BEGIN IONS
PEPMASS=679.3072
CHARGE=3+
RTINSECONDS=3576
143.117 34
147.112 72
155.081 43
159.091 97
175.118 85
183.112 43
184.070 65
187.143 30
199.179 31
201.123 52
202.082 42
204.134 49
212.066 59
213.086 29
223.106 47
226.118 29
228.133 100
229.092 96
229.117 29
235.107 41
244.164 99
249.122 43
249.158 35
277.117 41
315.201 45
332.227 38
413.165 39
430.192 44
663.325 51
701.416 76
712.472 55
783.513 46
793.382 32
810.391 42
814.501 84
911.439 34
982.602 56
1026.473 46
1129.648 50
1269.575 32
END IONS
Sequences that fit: {"NNYLDFGWDTFSEDK[+57.0215]K": "45%", "NNYLDFGWDTFSEDKK[+57.0215]": "10%", "NNYLDFGWDTFSED[+57.0215]KK": "10%", "NNYLDFGWDTFSE[+57.0215]DKK": "10%"}
The doubt is over which residue is modified.
Annotated peaks (top candidate): y1 +K at 147.11, y2 +K[+57.0215] at 332.23, y5 +SED at 663.33, y6 +F at 810.39, y7 +T at 911.44, y8 +D at 1026.47, y10 +GW at 1269.58, b2 +NN at 229.09, y2-NH3 at 315.20, y6-NH3 at 793.38, b2-NH3 at 212.07, internal EDK[+57.0215] at 430.19, Imm-W at 159.09

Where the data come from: The biological material was derived from Phaeodactylum tricornutum. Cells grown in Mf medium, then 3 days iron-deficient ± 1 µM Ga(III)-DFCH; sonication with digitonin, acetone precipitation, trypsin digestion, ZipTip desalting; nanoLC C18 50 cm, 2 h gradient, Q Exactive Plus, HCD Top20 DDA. Experimental condition: material: cells. Digestion: trypsin. Measured on Q Exactive Plus.